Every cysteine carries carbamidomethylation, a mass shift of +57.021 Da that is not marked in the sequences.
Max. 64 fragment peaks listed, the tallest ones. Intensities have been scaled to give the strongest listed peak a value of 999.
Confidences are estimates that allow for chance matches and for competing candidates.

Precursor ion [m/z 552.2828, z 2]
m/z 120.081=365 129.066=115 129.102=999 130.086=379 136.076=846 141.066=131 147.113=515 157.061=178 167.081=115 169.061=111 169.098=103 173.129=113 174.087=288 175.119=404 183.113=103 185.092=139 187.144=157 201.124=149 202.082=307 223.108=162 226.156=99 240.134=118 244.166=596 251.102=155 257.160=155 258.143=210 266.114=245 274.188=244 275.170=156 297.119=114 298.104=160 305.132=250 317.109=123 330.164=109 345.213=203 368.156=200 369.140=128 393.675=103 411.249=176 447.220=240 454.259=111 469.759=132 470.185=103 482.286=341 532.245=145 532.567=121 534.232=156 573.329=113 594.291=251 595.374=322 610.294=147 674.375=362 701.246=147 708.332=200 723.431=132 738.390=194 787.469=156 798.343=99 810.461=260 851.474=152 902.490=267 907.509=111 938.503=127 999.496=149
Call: NSDLTDITPK, 99%
Mods: none
Theoretical neutral mass: 1102.5506 Da
Mass error: +0.4 ppm
Matched intensity: 33%
Bonds covered: 7 of 9
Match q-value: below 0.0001
Taxon: Dicentrarchus labrax
Precursor neutral mass: 1102.551 Da
Residues whose order the peaks leave open: N1-S2, D6-I7
Interpreted peaks:
m/z 120.081=365(unassigned) 129.066=115(unassigned) 129.102=999(y1-H2O) 130.086=379(y1-NH3) 136.076=846(unassigned) 141.066=131(unassigned) 147.113=515(y1) 157.061=178(unassigned) 167.081=115(unassigned) 169.061=111(unassigned) 169.098=103(unassigned) 173.129=113(unassigned) 174.087=288(a2) 175.119=404(unassigned) 183.113=103(unassigned) 185.092=139(unassigned) 187.144=157(unassigned) 201.124=149(unassigned) 202.082=307(b2) 223.108=162(unassigned) 226.156=99(y2-H2O) 240.134=118(unassigned) 244.166=596(y2) 251.102=155(unassigned) 257.160=155(unassigned) 258.143=210(unassigned) 266.114=245(unassigned) 274.188=244(unassigned) 275.170=156(unassigned) 297.119=114(unassigned) 298.104=160(unassigned) 305.132=250(unassigned) 317.109=123(b3) 330.164=109(DLT internal) 345.213=203(y3) 368.156=200(unassigned) 369.140=128(unassigned) 393.675=103(unassigned) 411.249=176(unassigned) 447.220=240(unassigned) 454.259=111(unassigned) 469.759=132(unassigned) 470.185=103(unassigned) 482.286=341(unassigned) 532.245=145(unassigned) 532.567=121(unassigned) 534.232=156(unassigned) 573.329=113(y5) 594.291=251(unassigned) 595.374=322(unassigned) 610.294=147(unassigned) 674.375=362(y6) 701.246=147(unassigned) 708.332=200(unassigned) 723.431=132(unassigned) 738.390=194(unassigned) 787.469=156(y7) 798.343=99(unassigned) 810.461=260(unassigned) 851.474=152(unassigned) 902.490=267(y8) 907.509=111(unassigned) 938.503=127(unassigned) 999.496=149(unassigned)
Probable second peptide in the scan: ANAHCM[+15.9949]LMNFGDQK [z=3] - 275.170 [y2] | 447.220 [y4] | 594.291 [y5] | 701.246 [b6] | 708.332 [y6]

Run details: Species sampled: Dicentrarchus labrax. Experimental condition: material: blood serum. The digestion used trypsin. These spectra were measured on Orbitrap Exploris 480.